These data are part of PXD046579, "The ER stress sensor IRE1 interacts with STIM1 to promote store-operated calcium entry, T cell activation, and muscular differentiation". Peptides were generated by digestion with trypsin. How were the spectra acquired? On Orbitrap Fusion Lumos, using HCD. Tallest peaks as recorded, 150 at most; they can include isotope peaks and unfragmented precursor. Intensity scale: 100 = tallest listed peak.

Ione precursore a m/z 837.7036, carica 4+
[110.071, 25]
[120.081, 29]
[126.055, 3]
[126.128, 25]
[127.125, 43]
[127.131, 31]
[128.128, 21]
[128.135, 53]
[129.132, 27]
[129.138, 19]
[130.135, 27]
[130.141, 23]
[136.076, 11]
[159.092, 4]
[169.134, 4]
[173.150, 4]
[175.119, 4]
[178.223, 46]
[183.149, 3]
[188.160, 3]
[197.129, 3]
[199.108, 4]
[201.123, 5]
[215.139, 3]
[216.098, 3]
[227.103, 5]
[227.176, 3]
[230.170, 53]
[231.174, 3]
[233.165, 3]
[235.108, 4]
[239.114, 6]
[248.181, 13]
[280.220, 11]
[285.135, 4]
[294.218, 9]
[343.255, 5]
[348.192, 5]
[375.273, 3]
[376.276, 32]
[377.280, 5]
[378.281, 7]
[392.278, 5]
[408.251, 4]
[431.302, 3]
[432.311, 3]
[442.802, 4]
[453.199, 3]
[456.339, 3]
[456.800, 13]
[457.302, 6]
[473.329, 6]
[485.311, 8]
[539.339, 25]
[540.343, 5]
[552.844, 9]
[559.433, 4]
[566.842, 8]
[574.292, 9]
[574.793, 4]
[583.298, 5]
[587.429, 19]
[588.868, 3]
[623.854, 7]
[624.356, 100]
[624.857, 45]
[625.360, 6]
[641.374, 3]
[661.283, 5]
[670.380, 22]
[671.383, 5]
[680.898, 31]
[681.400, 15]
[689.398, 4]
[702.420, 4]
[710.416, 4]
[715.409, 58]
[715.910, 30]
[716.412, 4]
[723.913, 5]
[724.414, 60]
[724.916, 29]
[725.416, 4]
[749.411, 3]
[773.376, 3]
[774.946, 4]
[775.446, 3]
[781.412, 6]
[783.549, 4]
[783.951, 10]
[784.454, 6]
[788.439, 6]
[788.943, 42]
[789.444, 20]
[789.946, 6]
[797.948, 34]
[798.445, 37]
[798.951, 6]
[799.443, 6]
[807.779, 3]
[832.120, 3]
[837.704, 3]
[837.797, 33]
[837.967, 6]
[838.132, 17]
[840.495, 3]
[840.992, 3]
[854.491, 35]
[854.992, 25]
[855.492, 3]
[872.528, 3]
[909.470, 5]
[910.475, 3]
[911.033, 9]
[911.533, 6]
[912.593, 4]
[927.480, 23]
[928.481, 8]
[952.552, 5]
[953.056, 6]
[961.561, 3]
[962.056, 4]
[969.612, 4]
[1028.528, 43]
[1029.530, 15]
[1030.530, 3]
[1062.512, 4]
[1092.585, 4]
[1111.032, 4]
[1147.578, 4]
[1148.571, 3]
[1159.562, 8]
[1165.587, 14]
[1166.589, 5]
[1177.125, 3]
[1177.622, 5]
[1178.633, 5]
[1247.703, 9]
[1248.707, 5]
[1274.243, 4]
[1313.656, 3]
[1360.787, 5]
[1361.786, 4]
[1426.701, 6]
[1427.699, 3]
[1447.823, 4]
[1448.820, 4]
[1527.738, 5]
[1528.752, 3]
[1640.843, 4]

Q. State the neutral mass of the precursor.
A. The neutral mass is 3346.785 Da, from (m/z − 1.00728) × 4.

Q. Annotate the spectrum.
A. 376.276 = y1; 539.339 = y2; 670.380 = y3; 798.445 = y4; 927.480 = y5; 1028.528 = y6; 1165.587 = y7; 583.298 = y7^2; 1426.701 = y9; 1527.738 = y10; 1640.843 = y11; 587.429 = b1; 294.218 = b1^2; 783.549 = b3; 392.278 = b3^2; 912.593 = b4; 456.800 = b4^2; 969.612 = b5; 485.311 = b5^2; 566.842 = b6^2; 1247.703 = b7; 624.356 = b7^2; 1360.787 = b8; 680.898 = b8^2; 1447.823 = b9; 724.414 = b9^2; 797.948 = b10^2; 854.491 = b11^2; 911.033 = b12^2; 961.561 = b13^2; 807.779 = b17^3; 781.412 = y4-NH3; 909.470 = y5-H2O; 1147.578 = y7-H2O; 574.292 = y7-H2O^2; 715.409 = b9-H2O^2; 788.943 = b10-H2O^2; 952.552 = b13-H2O^2; 559.433 = a1; 837.704 = precursor^4; 169.134 = PV-CO internal; 197.129 = PV internal; 201.123 = IS internal; 215.139 = IT internal; 216.098 = TN internal; 227.176 = LI internal; 235.108 = SF internal; 239.114 = HT internal; 285.135 = FH internal; 348.192 = ISF internal; 661.283 = PVEGYD internal; 110.071 = imm H; 120.081 = imm F; 136.076 = imm Y; 230.170 = whole tag; 126.128 = reporter; 127.125 = reporter; 127.131 = reporter; 128.128 = reporter; 128.135 = reporter; 129.132 = reporter; 129.138 = reporter; 130.135 = reporter; 130.141 = reporter; 231.174 = whole tag isotope; 377.280 = y1 isotope; 457.302 = b4^2 isotope; 540.343 = y2 isotope; 574.793 = y7-H2O^2 isotope; 624.857 = b7^2 isotope; 625.360 = b7^2 2nd isotope; 671.383 = y3 isotope; 681.400 = b8^2 isotope; 715.910 = b9-H2O^2 isotope; 716.412 = b9-H2O^2 2nd isotope; 724.916 = b9^2 isotope; 725.416 = b9^2 2nd isotope; 789.444 = b10-H2O^2 isotope; 789.946 = b10-H2O^2 2nd isotope; 799.443 = y4 isotope; 854.992 = b11^2 isotope; 855.492 = b11^2 2nd isotope; 910.475 = y5-H2O isotope; 911.533 = b12^2 isotope; 928.481 = y5 isotope; 953.056 = b13-H2O^2 isotope; 962.056 = b13^2 isotope; 1029.530 = y6 isotope; 1030.530 = y6 2nd isotope; 1166.589 = y7 isotope; 1248.707 = b7 isotope; 1361.786 = b8 isotope; 1427.699 = y9 isotope; 1448.820 = b9 isotope; 1528.752 = y10 isotope

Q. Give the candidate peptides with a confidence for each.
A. (tmt)-K(tmt)PVEGYDISFLITNFHTEQMYK(tmt)
Estimated confidence: 99%

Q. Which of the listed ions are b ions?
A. b1, b3, b4, b5, b6, b7, b8, b9, b10, b11, b12, b13 and b17.

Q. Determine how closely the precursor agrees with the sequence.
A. We calculate m/z 837.7043, so the error is -0.8 ppm.

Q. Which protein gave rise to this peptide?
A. Actin-related protein 2/3 complex subunit 4 (Arpc4, P59999), residues 107 to 128.